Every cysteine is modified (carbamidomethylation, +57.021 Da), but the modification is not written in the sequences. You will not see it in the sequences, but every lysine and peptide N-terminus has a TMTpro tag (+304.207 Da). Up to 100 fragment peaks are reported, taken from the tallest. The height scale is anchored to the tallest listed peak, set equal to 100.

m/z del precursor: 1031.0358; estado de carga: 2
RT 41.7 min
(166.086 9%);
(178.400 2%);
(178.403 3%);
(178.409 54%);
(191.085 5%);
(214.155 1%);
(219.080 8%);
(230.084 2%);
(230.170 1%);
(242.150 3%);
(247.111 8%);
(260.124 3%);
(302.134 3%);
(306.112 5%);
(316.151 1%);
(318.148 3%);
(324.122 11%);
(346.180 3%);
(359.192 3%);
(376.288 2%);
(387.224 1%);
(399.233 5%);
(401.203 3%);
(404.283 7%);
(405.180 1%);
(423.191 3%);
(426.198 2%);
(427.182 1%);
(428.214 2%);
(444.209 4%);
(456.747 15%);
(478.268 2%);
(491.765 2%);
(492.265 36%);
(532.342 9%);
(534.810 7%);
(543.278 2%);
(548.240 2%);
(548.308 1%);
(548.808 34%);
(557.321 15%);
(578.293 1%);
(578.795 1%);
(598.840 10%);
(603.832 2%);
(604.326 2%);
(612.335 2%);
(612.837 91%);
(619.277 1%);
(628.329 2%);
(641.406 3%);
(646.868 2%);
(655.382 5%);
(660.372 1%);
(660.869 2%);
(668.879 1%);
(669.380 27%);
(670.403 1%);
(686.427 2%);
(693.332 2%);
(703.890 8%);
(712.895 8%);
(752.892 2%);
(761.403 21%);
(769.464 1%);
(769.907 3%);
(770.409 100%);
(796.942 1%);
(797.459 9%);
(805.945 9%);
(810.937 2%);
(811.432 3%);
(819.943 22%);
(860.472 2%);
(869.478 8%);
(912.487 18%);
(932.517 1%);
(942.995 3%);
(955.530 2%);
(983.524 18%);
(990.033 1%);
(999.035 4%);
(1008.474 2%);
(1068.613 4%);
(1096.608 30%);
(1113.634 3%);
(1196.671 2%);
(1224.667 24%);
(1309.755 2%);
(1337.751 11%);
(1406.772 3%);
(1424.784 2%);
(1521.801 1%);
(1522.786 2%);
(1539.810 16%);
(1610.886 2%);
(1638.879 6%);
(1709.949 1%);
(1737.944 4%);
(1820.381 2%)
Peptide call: VQHQDALQISDVVM(+15.99)AS
Est. probability: 99%
Lower-ranked matches: n/a
Modified residues: oxidation on M14 | Formula: C81[13C]7H146N22[15N]2O30S | Bond coverage: 13 of 15 | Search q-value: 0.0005 | Species: Homo sapiens | Precursor neutral mass: 2060.057 Da | Termini: one end was not made by the enzyme | Order not shown by the fragments: H3-Q4, A15-S16
Annotation: int. M(+15.99)A-CO 191.085, int. LQ-CO 214.155, int. M(+15.99)A 219.080, int. LQ 242.150, int. VM(+15.99) 247.111, y3-CH4SO+ 260.124, int. SDV 302.134, y3-H2O+ 306.112, int. ISD 316.151, int. VM(+15.99)A 318.148, y3+ 324.122, int. VVM(+15.99) 346.180, y4-CH4SO+ 359.192, a1+ 376.288, int. SDVV 401.203, b1+ 404.283, y4-H2O+ 405.180, y4+ 423.191, int. QDAL 428.214, int. QISD 444.209, b2+ 532.342, b8-H2O++ 603.832, b8-NH3++ 604.326, b8++ 612.837, y6-H2O+ 619.277, a3+ 641.406, b9-H2O++ 660.372, b9-NH3++ 660.869, b9++ 669.380, b10-H2O++ 703.890, b10++ 712.895, b11-H2O++ 761.403, a4+ 769.464, b11++ 770.409, b4+ 797.459, b12-H2O++ 810.937, b12-NH3++ 811.432, b12++ 819.943, b13-H2O++ 860.472, b13++ 869.478, b5+ 912.487, b14++ 942.995, a6+ 955.530, b6+ 983.524, p-CH4SO++ 999.035, a7+ 1068.613, b7+ 1096.608, a8+ 1196.671, b8+ 1224.667, a9+ 1309.755, b9+ 1337.751, b10-H2O+ 1406.772, b10+ 1424.784, b11-H2O+ 1521.801, b11-NH3+ 1522.786, b11+ 1539.810, a12+ 1610.886, b12+ 1638.879, a13+ 1709.949, b13+ 1737.944

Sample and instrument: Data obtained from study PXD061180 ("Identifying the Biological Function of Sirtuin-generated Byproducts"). The sample was obtained from Homo sapiens. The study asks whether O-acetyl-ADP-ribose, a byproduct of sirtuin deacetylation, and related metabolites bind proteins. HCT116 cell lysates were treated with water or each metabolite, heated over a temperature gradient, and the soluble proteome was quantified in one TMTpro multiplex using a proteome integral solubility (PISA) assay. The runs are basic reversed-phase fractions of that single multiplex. Experimental condition: strain: HCT116; material: cell lysate; extract: soluble fraction after 48-58 °C heat gradient; multiplexed treatments: water control, O-acetyl-ADP-ribose, ADP-ribose, nicotinamide, NAD, AMP (1 mM each). enzyme=trypsin. These are HCD spectra acquired on Orbitrap Fusion Lumos.